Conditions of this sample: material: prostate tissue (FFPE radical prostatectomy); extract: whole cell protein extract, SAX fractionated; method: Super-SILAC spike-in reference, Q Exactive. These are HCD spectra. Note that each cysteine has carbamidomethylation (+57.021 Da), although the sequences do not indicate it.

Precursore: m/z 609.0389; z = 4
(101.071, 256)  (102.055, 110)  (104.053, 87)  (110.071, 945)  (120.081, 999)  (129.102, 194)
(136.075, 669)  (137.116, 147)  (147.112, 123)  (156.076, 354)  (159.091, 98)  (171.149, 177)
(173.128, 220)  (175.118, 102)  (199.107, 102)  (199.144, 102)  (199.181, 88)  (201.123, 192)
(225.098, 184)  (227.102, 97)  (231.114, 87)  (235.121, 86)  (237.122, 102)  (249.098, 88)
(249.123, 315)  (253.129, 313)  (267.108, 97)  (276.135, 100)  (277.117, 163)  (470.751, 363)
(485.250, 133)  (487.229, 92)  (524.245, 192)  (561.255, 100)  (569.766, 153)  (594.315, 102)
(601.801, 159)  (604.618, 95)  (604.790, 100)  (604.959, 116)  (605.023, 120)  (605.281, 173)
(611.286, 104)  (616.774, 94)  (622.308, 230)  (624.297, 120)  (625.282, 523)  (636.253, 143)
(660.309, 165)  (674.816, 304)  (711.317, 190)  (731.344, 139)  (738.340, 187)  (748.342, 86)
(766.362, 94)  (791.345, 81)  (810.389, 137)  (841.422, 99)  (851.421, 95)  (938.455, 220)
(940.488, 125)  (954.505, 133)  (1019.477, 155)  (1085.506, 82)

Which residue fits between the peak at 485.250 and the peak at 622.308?
The gap amounts to 137.058; the matching residue is histidine (H) at residue mass 137.059.

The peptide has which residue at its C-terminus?
Histidine, i.e. H.

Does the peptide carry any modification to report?
None to report.

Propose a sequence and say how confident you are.
HSLFHPEDTGQVFQVSHSFPH, probability 0.99

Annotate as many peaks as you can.
101.071 imm. Q
102.055 imm. E
110.071 imm. H
120.081 imm. F
156.076 y1
173.128 int SL-CO
199.107 int PE-CO
201.123 int SL
225.098 b2
227.102 int PE
235.121 y2-H2O
253.129 y2
276.135 int FQ
485.250 b4
487.229 y4
561.255 b10++
594.315 a5
604.618 y16+++
604.790 p-NH3++++
616.774 b11-NH3++
622.308 b5
625.282 b11++
674.816 b12++
711.317 y6
748.342 b13++
810.389 y7
938.455 y8
1085.506 y9

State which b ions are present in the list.
b2, b4, b5, b10, b11, b12 and b13.

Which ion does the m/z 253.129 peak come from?
At m/z 253.129: y2, corresponding to the last 2 residues (PH), charge 1+.

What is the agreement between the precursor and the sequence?
Against the calculated m/z of 609.0397, the error is -1.4 ppm.

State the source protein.
Prostate-specific antigen (KLK3, P07288), residues 78 to 98.